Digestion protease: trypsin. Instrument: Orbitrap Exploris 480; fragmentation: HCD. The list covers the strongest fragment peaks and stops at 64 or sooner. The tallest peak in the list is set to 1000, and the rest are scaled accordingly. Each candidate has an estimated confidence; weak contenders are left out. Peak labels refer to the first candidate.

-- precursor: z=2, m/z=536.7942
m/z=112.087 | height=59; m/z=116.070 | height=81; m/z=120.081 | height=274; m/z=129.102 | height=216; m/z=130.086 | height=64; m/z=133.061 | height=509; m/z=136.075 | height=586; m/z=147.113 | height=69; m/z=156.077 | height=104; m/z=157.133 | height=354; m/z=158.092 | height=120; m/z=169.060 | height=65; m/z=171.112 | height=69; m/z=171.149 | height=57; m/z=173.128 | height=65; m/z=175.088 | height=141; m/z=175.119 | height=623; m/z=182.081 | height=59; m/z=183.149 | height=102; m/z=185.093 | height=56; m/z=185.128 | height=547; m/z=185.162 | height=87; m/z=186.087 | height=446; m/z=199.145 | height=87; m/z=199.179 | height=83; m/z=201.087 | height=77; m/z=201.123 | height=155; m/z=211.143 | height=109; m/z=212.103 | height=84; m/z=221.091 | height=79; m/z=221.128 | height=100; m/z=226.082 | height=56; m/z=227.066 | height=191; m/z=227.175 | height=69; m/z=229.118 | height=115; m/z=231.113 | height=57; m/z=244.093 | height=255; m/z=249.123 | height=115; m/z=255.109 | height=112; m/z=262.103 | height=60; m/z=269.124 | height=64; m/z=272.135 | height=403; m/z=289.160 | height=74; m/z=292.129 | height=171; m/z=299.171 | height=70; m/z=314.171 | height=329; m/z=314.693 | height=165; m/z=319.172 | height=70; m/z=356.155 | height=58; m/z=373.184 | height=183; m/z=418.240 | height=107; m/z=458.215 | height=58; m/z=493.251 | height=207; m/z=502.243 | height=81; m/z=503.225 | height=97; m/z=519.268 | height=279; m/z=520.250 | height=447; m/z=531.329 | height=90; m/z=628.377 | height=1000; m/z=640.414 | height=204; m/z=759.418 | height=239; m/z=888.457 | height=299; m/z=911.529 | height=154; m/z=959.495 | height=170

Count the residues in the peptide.
Its length is 10 residues.

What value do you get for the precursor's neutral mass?
Neutral mass = 2 × (m/z − 1.00728) = 1071.574 Da.

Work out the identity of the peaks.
[(175.119, "y1"), (319.172, "y3"), (418.240, "y4"), (531.329, "y5"), (628.377, "y6"), (314.693, "y6^2"), (759.418, "y7"), (888.457, "y8"), (959.495, "y9"), (185.128, "b2"), (314.171, "b3"), (158.092, "y1-NH3"), (157.133, "a2"), (112.087, "Imm-R-NH3")]

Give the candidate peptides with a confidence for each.
LAEMPLVSGR (confidence 99%)

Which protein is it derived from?
Propionate--CoA ligase (prpE, Q1LL94), residues 200 to 209.

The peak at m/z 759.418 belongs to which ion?
The annotation at m/z 759.418 is y7, which stands for the last 7 residues (MPLVSGR), charge 1+.

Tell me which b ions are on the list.
b2 and b3.